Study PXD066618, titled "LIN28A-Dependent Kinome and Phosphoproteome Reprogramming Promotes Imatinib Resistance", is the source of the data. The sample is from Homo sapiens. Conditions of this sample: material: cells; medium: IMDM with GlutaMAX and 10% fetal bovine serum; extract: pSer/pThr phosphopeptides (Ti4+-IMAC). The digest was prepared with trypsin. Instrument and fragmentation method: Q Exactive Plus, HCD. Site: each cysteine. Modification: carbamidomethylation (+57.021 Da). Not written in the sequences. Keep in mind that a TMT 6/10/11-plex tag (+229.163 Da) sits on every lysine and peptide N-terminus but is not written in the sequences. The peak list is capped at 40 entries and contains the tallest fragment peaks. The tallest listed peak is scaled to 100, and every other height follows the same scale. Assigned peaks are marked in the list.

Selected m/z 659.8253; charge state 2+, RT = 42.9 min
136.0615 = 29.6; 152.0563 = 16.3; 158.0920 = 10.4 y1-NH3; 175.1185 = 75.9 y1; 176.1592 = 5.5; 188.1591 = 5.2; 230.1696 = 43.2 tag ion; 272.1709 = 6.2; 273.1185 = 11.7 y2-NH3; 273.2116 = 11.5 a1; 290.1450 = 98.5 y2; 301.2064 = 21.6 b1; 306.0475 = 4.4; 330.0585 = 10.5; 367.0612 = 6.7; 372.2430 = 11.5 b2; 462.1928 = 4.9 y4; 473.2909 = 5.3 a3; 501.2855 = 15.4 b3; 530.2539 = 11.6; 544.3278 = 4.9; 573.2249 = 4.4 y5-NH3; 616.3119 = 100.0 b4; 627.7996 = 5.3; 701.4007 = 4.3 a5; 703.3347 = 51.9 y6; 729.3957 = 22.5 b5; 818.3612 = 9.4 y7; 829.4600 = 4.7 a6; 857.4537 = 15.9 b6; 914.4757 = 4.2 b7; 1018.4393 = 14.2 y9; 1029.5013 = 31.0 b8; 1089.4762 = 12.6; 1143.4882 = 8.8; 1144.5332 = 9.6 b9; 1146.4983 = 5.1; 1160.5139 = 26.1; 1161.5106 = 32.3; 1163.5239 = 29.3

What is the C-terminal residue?
Arginine [R].

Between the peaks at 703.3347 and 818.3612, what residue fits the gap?
For a gap of 115.0265, the match is aspartate (D), with residue mass 115.0269.

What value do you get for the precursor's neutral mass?
1317.636 Da; that is (m/z − 1.00728) times 2.

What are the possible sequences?
#1 AAEDIQGDDR (high)

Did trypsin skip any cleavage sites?
Missed cleavages: none.

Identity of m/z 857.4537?
mz=857.4537; ion=b6; description=the first 6 residues (AAEDIQ), charge 1+

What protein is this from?
Platelet-activating factor acetylhydrolase IB subunit alpha2 (PAFAH1B2, P68402), residues 14 to 23.

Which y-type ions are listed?
y1, y2, y4, y6, y7 and y9.